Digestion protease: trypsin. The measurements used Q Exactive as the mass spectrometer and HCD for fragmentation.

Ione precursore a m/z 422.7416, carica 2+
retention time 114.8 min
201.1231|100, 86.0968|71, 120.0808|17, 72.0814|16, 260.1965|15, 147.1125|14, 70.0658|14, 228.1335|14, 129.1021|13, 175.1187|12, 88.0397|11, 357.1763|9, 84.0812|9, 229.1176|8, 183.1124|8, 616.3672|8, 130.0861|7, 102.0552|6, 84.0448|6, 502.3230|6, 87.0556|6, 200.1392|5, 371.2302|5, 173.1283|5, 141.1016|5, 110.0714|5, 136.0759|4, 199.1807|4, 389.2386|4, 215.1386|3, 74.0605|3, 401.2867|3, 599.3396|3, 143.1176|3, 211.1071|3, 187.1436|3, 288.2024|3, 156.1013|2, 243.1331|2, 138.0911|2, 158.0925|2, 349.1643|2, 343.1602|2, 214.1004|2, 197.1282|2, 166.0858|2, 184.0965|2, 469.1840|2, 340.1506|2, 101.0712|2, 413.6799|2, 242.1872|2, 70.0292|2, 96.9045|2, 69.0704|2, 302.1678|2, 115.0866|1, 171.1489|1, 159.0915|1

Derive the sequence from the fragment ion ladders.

The precursor has m/z 422.7416 and charge 2+, which gives a neutral mass of 843.469 Da.

From a start of water plus a proton (19.018), the y ions read from the C-terminal end:
y1 147.1125: +128.0947 = K
y2 260.1965: +113.0840 = L/I
y3 389.2386: +129.0421 = E
y4 502.3230: +113.0844 = L/I
y5 616.3672: +114.0442 = N
The last y ion falls 228.11 short of MH+, which corresponds to a mass that would fit D + L/I, or E + V, or M + P

From the N-terminus, the b series, with one proton (1.007) as its origin:
b2 229.1176: +228.1103 = a mass that would fit D + L/I, or E + V, or M + P
b3 343.1602: +114.0426 = N

Combined: <gap 228.1103>NLELK. These steps give only the mass of each gap. I and L are not distinguished.

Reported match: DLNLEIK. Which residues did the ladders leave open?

Gap 228.1103 -> DL (228.111)
Whole peptide: calculated 843.470 Da, measured 843.469.

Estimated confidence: confident, 99%
Identified fragments: 84.0448: imm E-H2O; 84.0812: imm K-NH3; 86.0968: imm L/I; 87.0556: imm N; 88.0397: a1; 102.0552: imm E; 129.1021: y1-H2O; 130.0861: y1-NH3; 147.1125: y1; 200.1392: LN-CO internal; 201.1231: a2; 211.1071: b2-H2O; 215.1386: LE-CO internal; 228.1335: LN internal; 229.1176: b2; 242.1872: y2-H2O; 243.1331: LE internal; 260.1965: y2; 343.1602: b3; 357.1763: NLE internal; 371.2302: y3-H2O; 389.2386: y3; 502.3230: y4; 599.3396: y5-NH3; 616.3672: y5